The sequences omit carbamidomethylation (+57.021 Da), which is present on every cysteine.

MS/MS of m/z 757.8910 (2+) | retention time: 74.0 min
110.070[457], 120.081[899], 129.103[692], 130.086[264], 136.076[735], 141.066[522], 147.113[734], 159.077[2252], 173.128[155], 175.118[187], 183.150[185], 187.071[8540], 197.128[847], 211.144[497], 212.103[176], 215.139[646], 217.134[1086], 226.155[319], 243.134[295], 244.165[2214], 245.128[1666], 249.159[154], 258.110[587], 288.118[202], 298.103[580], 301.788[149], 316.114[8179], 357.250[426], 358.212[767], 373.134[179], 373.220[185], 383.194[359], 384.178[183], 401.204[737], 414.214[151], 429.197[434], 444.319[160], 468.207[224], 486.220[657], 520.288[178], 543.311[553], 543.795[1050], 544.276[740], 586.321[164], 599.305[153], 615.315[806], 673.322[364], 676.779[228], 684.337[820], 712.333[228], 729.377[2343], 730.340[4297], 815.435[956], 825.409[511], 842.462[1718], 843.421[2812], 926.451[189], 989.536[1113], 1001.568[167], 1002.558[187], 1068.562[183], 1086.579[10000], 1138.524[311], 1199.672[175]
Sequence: GEEIPFLGEADIPK
Confidence: 99%
Formula: C69H107N15O23
Calculated monoisotopic mass: 1513.7664 Da
Error: +0.7 ppm
Taxon: Sordaria macrospora
Residues whose order the peaks leave open: G1-E2, A10-D11
Peak identities:
y1 147.113
y2 244.165
y3 357.250
y5 543.311
y7 729.377
y8 842.462
y9 989.536
y10 1086.579
y10²⁺ 543.795
y11 1199.672
b2 187.071
b3 316.114
b4 429.197
b6 673.322
b8 843.421
y1-H2O 129.103
y1-NH3 130.086
y2-H2O 226.155
y10-H2O 1068.562
b3-H2O 298.103
b8-H2O 825.409
a2 159.077
a3 288.118
a4 401.204
a8 815.435
internal-IP-CO 183.150
internal-IP 211.144
internal-EI-CO 215.139
internal-PF-CO 217.134
internal-EI 243.134
internal-PF 245.128
internal-GEA 258.110
internal-IPF 358.212
internal-GEAD 373.134
internal-PFLGE 544.276
internal-PFLGEA 615.315
imm(F) 120.081

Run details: Species: Sordaria macrospora. The sample: strain: R19027 (wild type); genotype: wild type; genome: PRJNA391581; material: mycelium; time: 7 days; medium: BMM liquid medium; method: trypsin digestion, pH 8. Digestion of the proteins employed trypsin.